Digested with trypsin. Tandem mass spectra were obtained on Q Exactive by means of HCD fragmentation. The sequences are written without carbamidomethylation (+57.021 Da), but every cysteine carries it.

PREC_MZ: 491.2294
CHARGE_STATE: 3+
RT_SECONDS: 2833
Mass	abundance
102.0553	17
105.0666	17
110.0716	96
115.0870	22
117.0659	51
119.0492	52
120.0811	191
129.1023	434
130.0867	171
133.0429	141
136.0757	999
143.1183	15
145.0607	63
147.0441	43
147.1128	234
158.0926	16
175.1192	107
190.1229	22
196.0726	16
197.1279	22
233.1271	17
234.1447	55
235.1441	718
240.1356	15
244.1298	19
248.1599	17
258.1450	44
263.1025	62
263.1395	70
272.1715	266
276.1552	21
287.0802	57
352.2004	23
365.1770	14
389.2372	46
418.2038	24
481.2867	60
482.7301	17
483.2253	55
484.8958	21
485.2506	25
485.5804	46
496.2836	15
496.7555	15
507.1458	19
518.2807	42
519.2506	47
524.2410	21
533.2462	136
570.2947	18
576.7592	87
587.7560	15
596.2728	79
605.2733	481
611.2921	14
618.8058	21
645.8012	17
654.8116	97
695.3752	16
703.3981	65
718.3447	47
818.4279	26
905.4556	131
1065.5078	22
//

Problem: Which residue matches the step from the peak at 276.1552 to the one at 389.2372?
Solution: Subtraction gives 113.0820, which matches the residue mass of leucine or isoleucine (L/I) (113.0841).

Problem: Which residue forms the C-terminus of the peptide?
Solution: That is lysine (K).

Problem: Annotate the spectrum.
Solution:
  102.0553 Imm-E
  117.0659 internal-GS-CO
  129.1023 y1-H2O
  130.0867 y1-NH3
  133.0429 Imm-C(cam)
  136.0757 Imm-Y
  145.0607 internal-GS
  147.1128 y1
  235.1441 a2
  244.1298 internal-VGS
  258.1450 y2-H2O
  263.1395 b2
  276.1552 y2
  352.2004 y6 2+
  389.2372 y3
  518.2807 y4
  524.2410 y9-H2O 2+
  533.2462 y9 2+
  576.7592 y10 2+
  596.2728 y11-H2O 2+
  605.2733 y11 2+
  645.8012 y12-H2O 2+
  654.8116 y12 2+
  703.3981 y6
  818.4279 y7
  905.4556 y8

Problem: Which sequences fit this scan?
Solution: YVGSCSDGKELEK, firm

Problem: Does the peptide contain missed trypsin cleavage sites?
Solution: The peptide has 1, after K9.

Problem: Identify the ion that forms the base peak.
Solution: At m/z 136.0757: Imm-Y, corresponding to the immonium ion of tyrosine.

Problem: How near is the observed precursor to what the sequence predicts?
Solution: m/z (calc) = 491.2293; error = +0.2 ppm.

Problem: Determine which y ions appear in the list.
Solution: y1, y2, y3, y4, y6, y7, y8, y9, y10, y11 and y12.